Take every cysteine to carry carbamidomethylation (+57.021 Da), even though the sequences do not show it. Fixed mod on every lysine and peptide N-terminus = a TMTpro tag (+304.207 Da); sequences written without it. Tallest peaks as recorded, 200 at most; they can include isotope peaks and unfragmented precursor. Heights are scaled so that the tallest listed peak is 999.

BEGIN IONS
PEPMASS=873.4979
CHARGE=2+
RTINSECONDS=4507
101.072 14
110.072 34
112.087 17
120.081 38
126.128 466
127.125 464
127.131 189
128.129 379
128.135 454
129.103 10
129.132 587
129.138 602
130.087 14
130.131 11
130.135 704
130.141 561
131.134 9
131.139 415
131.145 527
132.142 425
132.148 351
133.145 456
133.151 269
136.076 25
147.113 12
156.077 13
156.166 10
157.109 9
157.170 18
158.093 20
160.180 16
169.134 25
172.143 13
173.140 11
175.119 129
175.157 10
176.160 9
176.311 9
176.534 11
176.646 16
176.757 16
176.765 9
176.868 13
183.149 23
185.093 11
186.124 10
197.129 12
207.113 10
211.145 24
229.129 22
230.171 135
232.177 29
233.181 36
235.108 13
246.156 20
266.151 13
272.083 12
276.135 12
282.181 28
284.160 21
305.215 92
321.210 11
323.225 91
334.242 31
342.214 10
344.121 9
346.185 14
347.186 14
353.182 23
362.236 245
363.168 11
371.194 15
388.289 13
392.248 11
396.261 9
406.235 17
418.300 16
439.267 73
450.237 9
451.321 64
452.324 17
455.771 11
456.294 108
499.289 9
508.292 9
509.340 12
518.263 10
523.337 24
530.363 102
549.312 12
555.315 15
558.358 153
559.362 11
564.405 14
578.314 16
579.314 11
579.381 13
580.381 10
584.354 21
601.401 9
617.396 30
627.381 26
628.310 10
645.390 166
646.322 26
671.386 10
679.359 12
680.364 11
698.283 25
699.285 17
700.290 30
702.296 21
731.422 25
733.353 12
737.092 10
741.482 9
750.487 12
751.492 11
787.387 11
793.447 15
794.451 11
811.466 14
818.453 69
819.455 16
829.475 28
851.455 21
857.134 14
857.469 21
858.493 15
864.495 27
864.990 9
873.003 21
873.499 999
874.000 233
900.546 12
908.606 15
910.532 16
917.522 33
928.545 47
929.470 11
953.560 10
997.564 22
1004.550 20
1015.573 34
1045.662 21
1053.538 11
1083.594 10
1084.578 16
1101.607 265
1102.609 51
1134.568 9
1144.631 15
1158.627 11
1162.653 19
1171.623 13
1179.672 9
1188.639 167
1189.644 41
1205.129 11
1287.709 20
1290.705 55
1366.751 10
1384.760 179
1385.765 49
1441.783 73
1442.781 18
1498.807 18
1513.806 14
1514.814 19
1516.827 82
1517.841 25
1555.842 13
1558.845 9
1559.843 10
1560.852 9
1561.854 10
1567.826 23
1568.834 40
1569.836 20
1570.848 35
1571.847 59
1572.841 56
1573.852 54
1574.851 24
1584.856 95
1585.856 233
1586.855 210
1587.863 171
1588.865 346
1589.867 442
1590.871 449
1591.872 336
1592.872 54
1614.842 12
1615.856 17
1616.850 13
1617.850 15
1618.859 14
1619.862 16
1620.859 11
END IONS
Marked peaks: 175.119 (y1); 246.156 (y2); 456.294 (y4); 584.354 (y5); 731.422 (y6); 818.453 (y7); 917.522 (y8); 1004.550 (y9); 1101.607 (y10); 1188.639 (y11); 1287.709 (y12); 1384.760 (y13); 362.236 (b1); 558.358 (b3); 645.390 (b4); 829.475 (b6); 928.545 (b7); 1015.573 (b8); 1162.653 (b9); 1290.705 (b10); 157.109 (y1-H2O); 158.093 (y1-NH3); 229.129 (y2-NH3); 342.214 (y3-NH3); 439.267 (y4-NH3); 1083.594 (y10-H2O); 1084.578 (y10-NH3); 1171.623 (y11-NH3); 1366.751 (y13-H2O); 627.381 (b4-H2O); 811.466 (b6-H2O); 910.532 (b7-H2O); 997.564 (b8-H2O); 1144.631 (b9-H2O); 334.242 (a1); 530.363 (a3); 617.396 (a4); 900.546 (a7); 864.495 (precursor-H2O^2); 873.499 (precursor^2); 169.134 (PV-CO internal); 183.149 (PL-CO internal); 185.093 (SP internal); 197.129 (PV internal); 207.113 (SF-CO internal); 211.145 (PL internal); 235.108 (SF internal); 266.151 (PVS-H2O internal); 276.135 (FQ internal); 282.181 (PLA internal); 284.160 (PVS internal); 363.168 (SFQ internal); 371.194 (VSPS internal); 518.263 (PSVSF internal); 646.322 (PSVSFQ internal); 101.072 (Imm-Q); 112.087 (Imm-R-NH3); 120.081 (Imm-F); 305.215 (intact tag); 126.128 (reporter); 127.125 (reporter); 127.131 (reporter); 128.129 (reporter); 128.135 (reporter); 129.132 (reporter); 129.138 (reporter); 130.131 (reporter); 130.135 (reporter); 130.141 (reporter); 131.134 (reporter); 131.139 (reporter); 131.145 (reporter); 132.142 (reporter); 132.148 (reporter); 133.145 (reporter); 133.151 (reporter); 559.362 (b3 M+1); 819.455 (y7 M+1); 864.990 (precursor-H2O^2 M+1); 874.000 (precursor^2 M+1); 1102.609 (y10 M+1); 1189.644 (y11 M+1); 1385.765 (y13 M+1)
Best hit: GPVSPSVSFQPLAR - almost certain, 99%
Chemical formula: C73[13C]7H129N19[15N]2O22 | Calculated mass: 1744.9797 Da | Share of listed intensity explained: 71% | Source protein: Mitochondrial antiviral-signaling protein (MAVS, Q7Z434) | Observed mass: 1744.981 Da | Residues whose order the peaks leave open: P11-L12

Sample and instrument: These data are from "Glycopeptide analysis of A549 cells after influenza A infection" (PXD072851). The sample: organism: Homo sapiens; influenza A virus; strain: A549; material: cells; fraction: F14. Cleavage enzyme: trypsin. Fragmentation was done with HCD.